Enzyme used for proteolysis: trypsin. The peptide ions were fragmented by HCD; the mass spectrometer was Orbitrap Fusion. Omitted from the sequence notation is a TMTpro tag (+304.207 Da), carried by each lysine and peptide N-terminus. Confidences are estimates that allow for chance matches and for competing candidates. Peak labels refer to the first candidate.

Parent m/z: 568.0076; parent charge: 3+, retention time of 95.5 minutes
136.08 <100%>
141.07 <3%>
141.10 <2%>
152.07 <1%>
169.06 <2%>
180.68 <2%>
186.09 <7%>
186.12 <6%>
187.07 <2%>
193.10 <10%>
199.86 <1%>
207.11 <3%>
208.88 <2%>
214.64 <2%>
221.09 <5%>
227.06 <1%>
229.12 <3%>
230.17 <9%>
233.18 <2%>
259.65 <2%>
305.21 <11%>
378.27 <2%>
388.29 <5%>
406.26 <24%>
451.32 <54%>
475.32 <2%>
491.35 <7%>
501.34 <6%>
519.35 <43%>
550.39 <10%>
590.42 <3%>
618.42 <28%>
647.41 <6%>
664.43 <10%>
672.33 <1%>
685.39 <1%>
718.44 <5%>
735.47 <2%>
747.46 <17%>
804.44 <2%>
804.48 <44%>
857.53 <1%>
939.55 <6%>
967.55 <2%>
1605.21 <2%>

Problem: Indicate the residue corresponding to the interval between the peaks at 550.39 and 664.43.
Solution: It works out to 114.04, which fits asparagine (N) (residue mass 114.04).

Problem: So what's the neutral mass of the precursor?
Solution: Neutral mass: 1701.001 Da; formula: (m/z − 1.00728) × 3.

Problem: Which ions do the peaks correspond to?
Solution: [(136.08, "Imm-Y"), (451.32, "y1"), (804.48, "b5"), (519.35, "b2"), (618.42, "b3"), (406.26, "b1"), (747.46, "b4"), (305.21, "tag ion"), (193.10, "internal GY-28"), (664.43, "y3"), (550.39, "y2"), (491.35, "a2"), (186.09, "internal AN"), (501.34, "b2-18"), (647.41, "y3-17"), (939.55, "a6"), (221.09, "internal GY"), (718.44, "y4-17"), (590.42, "a3"), (229.12, "internal VE"), (187.07, "internal EG"), (169.06, "internal EG-18"), (967.55, "b6"), (378.27, "a1"), (735.47, "y4")]

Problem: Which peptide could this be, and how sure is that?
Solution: TIVEGYANVK
Match confidence: near certain, 99%

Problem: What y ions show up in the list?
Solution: y1, y2, y3 and y4.

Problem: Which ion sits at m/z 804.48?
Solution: For m/z 804.48, the assignment is b5: the first 5 residues (TIVEG), charge 1+.